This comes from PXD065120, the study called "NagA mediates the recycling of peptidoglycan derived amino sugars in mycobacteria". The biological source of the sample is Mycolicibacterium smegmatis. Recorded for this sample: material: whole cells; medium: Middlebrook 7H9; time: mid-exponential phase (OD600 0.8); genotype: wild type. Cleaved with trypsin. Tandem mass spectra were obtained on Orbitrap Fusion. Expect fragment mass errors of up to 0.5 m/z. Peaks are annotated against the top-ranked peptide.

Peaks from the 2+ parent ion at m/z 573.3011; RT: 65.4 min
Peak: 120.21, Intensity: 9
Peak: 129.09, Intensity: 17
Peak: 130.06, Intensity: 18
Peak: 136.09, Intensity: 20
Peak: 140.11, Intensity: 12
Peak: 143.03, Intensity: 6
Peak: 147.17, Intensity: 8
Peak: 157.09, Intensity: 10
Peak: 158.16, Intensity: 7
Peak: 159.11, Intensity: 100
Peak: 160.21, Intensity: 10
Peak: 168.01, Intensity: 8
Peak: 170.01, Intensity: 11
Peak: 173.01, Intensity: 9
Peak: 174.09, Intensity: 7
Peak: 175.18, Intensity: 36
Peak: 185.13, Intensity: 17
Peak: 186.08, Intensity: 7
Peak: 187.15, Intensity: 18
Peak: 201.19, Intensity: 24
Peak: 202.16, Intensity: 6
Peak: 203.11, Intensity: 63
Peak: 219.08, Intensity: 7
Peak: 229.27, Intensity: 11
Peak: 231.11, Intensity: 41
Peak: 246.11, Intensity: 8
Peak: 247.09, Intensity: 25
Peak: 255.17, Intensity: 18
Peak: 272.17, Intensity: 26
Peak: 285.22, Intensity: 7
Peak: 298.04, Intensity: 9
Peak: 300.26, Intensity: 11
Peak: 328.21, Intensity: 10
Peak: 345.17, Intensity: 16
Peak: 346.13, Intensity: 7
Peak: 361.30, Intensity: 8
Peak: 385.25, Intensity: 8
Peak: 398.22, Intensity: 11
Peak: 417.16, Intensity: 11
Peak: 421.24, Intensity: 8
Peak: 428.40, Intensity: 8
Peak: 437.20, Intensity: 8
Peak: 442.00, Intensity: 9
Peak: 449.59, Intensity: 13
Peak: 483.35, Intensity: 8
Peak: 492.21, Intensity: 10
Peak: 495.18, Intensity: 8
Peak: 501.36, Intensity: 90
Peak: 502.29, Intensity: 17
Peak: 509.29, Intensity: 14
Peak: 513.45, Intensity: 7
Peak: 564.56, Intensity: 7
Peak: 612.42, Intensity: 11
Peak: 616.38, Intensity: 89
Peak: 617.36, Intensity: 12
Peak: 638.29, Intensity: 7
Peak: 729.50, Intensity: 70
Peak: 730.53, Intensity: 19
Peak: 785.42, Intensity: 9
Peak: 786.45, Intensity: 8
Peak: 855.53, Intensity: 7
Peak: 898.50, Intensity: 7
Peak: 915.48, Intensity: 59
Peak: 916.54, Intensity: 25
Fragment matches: 175.18 [y1]; 246.11 [y2]; 345.17 [y3]; 501.36 [y5]; 616.38 [y6]; 729.50 [y7]; 915.48 [y8]; 231.11 [b2]; 417.16 [b3]; 157.09 [y1-H2O]; 328.21 [y3-NH3]; 483.35 [y5-H2O]; 898.50 [y8-NH3]; 203.11 [a2]; 564.56 [parent-H2O²⁺]; 159.11 [imm(W)]; 617.36 [y6+i]; 730.53 [y7+i]; 916.54 [y8+i]
Ranked matches:
  TEWLDGVVAR	99%
Formula: C51H80N14O16; Bond coverage: 7 of 9; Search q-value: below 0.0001; Measured neutral mass: 1144.588 Da; Order taken from the database: T1-E2, G6-V7